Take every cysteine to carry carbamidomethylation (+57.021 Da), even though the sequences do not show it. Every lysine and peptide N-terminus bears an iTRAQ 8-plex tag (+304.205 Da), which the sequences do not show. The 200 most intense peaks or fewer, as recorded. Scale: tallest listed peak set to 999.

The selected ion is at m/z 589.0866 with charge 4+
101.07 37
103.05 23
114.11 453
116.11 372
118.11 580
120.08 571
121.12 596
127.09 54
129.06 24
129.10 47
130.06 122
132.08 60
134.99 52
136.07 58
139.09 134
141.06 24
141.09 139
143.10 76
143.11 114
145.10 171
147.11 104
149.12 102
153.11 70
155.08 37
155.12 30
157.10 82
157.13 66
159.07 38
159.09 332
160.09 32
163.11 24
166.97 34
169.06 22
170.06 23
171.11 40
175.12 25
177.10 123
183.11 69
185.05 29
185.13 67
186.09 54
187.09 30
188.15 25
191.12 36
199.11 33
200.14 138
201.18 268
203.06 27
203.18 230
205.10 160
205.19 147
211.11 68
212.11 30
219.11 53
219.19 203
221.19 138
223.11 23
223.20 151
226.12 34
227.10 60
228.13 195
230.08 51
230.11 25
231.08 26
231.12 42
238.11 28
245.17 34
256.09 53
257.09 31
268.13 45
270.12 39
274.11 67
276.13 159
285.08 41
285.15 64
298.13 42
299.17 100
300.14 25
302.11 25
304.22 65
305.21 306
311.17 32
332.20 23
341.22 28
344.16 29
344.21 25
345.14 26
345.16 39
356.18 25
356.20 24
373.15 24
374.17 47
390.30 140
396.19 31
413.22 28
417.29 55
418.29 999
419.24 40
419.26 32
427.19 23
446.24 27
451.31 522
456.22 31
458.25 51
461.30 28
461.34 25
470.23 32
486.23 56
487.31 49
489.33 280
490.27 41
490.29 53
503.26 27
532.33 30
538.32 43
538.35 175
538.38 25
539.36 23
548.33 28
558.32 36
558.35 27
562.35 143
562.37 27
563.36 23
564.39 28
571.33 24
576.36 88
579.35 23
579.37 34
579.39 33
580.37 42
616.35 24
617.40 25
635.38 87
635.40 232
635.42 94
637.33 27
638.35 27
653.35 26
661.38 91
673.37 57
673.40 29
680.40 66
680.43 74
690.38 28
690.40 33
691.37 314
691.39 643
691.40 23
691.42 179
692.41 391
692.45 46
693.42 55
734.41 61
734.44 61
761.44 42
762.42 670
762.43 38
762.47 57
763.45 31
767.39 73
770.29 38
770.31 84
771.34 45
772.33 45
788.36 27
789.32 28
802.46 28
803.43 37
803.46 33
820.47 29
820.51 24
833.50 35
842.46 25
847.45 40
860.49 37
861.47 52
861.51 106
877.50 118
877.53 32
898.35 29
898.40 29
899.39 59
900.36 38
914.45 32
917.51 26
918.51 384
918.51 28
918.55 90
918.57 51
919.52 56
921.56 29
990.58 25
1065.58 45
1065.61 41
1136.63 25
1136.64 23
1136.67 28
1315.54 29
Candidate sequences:
- IASDAVGFALNLGQGPSK (confidence 99%)
Modified residues: only the fixed ones
Calculated monoisotopic mass: 2352.3263 Da
Share of listed intensity explained: 37%
Bond coverage: 13 of 17
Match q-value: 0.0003
Organism: Felis catus
Residues whose order the peaks leave open: A2-S3, V6-G7, L10-N11, G13-Q14
Identified fragments: Q immonium (101.07), reporter (114.11), reporter (116.11), reporter (118.11), reporter (121.12), internal-AVG (228.13), internal-GFA (276.13), internal-NLG (285.15), internal-ALN (299.17), internal-LNL (341.22), internal-ASDA (345.14), a1 (390.30), b1 (418.29), y1 (451.31), y2 (538.35), b3-H2O (558.35), b3 (576.36), y3 (635.40), b4-H2O (673.37), b4 (691.39), y4 (692.41), y4 M+1 (693.42), b5 (762.43), y5-H2O (802.46), y5-NH3 (803.46), y6 (877.50), b7 (918.51), y7 (990.58), b8 (1065.58), b9 (1136.63)

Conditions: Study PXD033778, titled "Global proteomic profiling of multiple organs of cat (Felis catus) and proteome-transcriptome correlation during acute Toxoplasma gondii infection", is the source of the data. The sample was prepared from Felis catus. The sample: time: 7 days post-infection. Enzyme: trypsin. The mass spectrometer was TripleTOF 5600.